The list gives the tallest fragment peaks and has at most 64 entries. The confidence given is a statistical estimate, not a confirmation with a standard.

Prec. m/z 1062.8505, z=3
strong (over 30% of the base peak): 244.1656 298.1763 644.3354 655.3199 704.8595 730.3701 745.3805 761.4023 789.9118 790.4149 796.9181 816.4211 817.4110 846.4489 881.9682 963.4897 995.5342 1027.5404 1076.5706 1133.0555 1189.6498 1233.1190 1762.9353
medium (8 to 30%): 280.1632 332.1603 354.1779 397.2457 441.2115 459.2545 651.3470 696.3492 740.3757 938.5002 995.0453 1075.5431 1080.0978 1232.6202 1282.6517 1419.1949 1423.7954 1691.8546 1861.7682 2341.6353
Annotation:
* 963.4897 = y10
* 816.4211 = y9
* 745.3805 = y8
* 1076.5706 = y11
* 244.1656 = y2
* 1189.6498 = y12
* 1233.1190 = y24^2+ 13C
* 644.3354 = y7
* 298.1763 = y3-NH3
* 1232.6202 = y24^2+
* 459.2545 = y5
* 332.1603 = b3-H2O
* 1419.1949 = y27^2+
Likeliest peptide: TTFNC[+57.0215]VTVDGDRSTNDTLLLFATGQSGAPK, probability 90%
PTMs: carbamidomethylation on C5; Formula: C135H216N38O49S; Precursor mass error: -0.1 ppm; Bond coverage: 10 of 29; Taxon: Caulobacter vibrioides; Residues whose order the peaks leave open: T1-F3, N4-V6, T7-L18, G24-Q25, S26-A28, P29-K30

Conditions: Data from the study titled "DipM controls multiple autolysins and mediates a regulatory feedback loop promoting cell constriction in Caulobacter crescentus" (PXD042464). The sample comes from Caulobacter vibrioides. Recorded for this sample: strain: NA1000 derivative; material: cells; extract: anti-FLAG co-immunoprecipitation after formaldehyde crosslinking. Digest: trypsin. These are HCD spectra acquired on Q Exactive Plus.